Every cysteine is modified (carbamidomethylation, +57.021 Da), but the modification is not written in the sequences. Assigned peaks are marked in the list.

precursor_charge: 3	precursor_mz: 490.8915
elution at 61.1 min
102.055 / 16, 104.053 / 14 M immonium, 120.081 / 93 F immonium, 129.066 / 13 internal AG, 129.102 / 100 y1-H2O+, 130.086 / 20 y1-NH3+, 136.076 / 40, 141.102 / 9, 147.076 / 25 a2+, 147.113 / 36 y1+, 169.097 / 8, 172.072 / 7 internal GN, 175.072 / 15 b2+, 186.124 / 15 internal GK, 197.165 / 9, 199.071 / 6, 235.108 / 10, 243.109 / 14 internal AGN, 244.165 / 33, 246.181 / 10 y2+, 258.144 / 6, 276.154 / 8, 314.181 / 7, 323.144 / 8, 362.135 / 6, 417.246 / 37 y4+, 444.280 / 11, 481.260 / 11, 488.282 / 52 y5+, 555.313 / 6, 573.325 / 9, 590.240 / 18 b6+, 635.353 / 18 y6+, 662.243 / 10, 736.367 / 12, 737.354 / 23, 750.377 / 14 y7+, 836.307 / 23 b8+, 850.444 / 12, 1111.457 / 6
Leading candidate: SSGKDDMDFAGNVK (99%)
Modified residues: none
Molecular formula: C60H95N17O24S
Calculated mass: 1469.6457 Da
Share of listed intensity explained: 66%
Source protein: CCAAT/enhancer-binding protein zeta (CEBPZ, Q03701)
Protein positions: 858-871
Organism: Homo sapiens
Order not shown by the fragments: G3-D6, G11-N12

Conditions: Sample origin: Homo sapiens. The sample: material: peripheral blood mononuclear cell nuclear extract; treatment: none (nuclear proteome); extract: nuclear extract, FASP digest; method: label-free, SAX fractionation; fraction: SAX pH 8. Which fragmentation method? HCD.